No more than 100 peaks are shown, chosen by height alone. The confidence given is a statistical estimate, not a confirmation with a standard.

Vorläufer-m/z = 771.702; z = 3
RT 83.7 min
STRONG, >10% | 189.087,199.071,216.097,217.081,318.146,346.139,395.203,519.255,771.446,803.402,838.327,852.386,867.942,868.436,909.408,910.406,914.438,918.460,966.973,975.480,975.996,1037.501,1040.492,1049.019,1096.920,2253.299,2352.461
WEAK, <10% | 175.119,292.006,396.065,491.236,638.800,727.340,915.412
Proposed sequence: DTFNTEQVEVIKGPSGTDYGR
Posterior probability: 99%
Source protein: Catecholate siderophore receptor Fiu (fiu, Q8X7W7) | Species: Escherichia coli | Order not fixed by the main ion series: D1-T2, E6-I11, P14-D18, Y19-G20
Annotation: 175.12 (y1), 189.09 (a2), 199.07 (b2-H2O), 216.10 (int. NT), 217.08 (b2), 346.14 (b3-H2O), 395.20 (y3), 519.26 (y10²⁺), 852.39 (y8), 867.94 (y16²⁺), 909.41 (y9), 910.41 (y9 M+1), 918.46 (y17²⁺), 966.97 (y18-NH3²⁺), 975.48 (y18²⁺), 1037.50 (y10), 1040.49 (y19-NH3²⁺), 1049.02 (y19²⁺)

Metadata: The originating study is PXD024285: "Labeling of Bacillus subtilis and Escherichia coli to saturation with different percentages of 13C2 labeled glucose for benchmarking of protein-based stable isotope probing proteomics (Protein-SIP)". Species in the dataset: Escherichia coli and Bacillus subtilis subsp. subtilis 6051-HGW. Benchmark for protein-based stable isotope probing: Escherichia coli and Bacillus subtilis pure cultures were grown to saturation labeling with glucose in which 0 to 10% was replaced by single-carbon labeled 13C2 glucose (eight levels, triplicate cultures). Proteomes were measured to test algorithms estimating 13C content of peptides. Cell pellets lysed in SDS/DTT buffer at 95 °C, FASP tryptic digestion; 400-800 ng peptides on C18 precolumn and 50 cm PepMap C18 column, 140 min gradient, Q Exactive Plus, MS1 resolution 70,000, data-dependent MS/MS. Recorded for this sample: strain: K12; material: cells; medium: M9 minimal medium with glucose; treatment: glucose-2-13C labeling; dose: 0% 13C2 glucose (natural abundance). The digest was prepared with trypsin. Fragment spectra were generated by HCD and measured on Q Exactive Plus.